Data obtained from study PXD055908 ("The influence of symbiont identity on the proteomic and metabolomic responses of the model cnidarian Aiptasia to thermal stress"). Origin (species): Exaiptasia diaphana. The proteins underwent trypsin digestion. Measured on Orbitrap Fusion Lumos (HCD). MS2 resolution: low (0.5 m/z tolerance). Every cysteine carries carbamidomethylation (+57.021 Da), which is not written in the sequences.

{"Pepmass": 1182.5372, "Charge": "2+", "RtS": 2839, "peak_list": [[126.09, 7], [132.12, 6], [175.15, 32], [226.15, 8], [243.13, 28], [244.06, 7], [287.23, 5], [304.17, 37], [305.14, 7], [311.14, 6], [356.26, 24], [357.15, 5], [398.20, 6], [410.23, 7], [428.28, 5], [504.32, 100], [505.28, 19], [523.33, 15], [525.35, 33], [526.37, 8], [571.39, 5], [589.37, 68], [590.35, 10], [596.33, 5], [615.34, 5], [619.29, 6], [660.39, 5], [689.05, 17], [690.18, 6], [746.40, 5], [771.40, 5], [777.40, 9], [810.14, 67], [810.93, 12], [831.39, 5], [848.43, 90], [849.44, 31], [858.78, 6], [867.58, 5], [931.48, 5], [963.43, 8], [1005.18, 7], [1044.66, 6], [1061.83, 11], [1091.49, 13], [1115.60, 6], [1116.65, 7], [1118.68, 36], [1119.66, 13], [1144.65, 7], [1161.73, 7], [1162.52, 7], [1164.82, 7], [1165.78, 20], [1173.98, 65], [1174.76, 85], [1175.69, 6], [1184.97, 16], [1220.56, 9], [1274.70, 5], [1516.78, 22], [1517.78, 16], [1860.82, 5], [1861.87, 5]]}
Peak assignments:
y1 175.15
b2-NH3 226.15
b2 243.13
y2-NH3 287.23
y2 304.17
b3 356.26
b3 13C 357.15
y4 504.32
y4 13C 505.28
y5 619.29
y12^2 689.05
b6 746.40
y7 777.40
y14^2 810.14
y8 848.43
y8 13C 849.44
y15^2 867.58
y9 963.43
y17^2 1005.18
y18^2 1061.83
y10 1091.49
a9 1116.65
b9 1144.65
precursor-H2O^2 1173.98
y11 1220.56
b12 1516.78
b12 13C 1517.78
b16 1860.82
Potential peptides:
1. NQLFQDLEREQDASADAEER, 99%
Modifications: none
Formula: C96H150N30O40
Monoisotopic mass: 2363.0626 Da
Bond coverage: 14 of 19
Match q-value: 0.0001
Measured neutral mass: 2363.060 Da